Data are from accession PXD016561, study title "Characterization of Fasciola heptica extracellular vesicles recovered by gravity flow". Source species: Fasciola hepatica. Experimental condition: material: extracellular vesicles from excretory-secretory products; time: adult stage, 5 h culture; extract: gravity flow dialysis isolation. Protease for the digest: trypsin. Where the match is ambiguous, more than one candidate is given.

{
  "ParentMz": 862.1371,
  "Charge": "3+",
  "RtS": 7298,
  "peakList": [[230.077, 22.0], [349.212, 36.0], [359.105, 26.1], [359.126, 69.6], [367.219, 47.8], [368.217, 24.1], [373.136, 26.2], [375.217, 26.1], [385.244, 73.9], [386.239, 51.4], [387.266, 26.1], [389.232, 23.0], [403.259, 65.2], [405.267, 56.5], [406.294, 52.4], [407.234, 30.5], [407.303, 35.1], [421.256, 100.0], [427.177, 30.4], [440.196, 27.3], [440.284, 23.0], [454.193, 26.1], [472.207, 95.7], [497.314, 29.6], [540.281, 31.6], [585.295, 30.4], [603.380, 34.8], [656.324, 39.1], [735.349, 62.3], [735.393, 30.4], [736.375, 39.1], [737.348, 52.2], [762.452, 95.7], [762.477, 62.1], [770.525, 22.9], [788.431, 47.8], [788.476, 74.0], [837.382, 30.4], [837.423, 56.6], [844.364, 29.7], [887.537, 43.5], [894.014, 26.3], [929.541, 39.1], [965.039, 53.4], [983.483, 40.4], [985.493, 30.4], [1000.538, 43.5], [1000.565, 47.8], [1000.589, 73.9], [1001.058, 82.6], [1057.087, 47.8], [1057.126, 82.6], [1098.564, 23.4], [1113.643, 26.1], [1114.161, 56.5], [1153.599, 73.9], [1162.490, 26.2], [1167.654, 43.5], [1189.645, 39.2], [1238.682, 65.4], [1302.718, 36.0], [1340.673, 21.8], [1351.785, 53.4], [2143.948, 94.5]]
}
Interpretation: DGGELLAAAELLLLDGRDPPAPPKR
Assignment confidence: 90%
Mods: none | Mass error: -4.9 ppm | Intensity explained: 27% | From protein: Myoferlin (D915_000973, A0A4E0RXP6) | Position in protein: 751-775 | Taxon: Fasciola hepatica | Observed mass: 2583.389 Da | Order taken from the database: D1-G3, E10-L12, L13-D18, P19-A21, P22-R25
Peaks accounted for:
| m/z | ion |
|---|---|
| 230.077 | b3 |
| 359.126 | b4 |
| 454.193 | b5-H2O |
| 472.207 | b5 |
| 497.314 | y4 |
| 585.295 | b6 |
| 656.324 | b7 |
| 762.452 | y7 |
| 894.014 | y16^2+ |
| 929.541 | y17^2+ |
| 965.039 | y18^2+ |
| 1000.538 | b20-NH3^2+ |
| 1000.565 | y19^2+ |
| 1057.126 | y20^2+ |
| 1113.643 | y21^2+ |
| 1153.599 | b12 |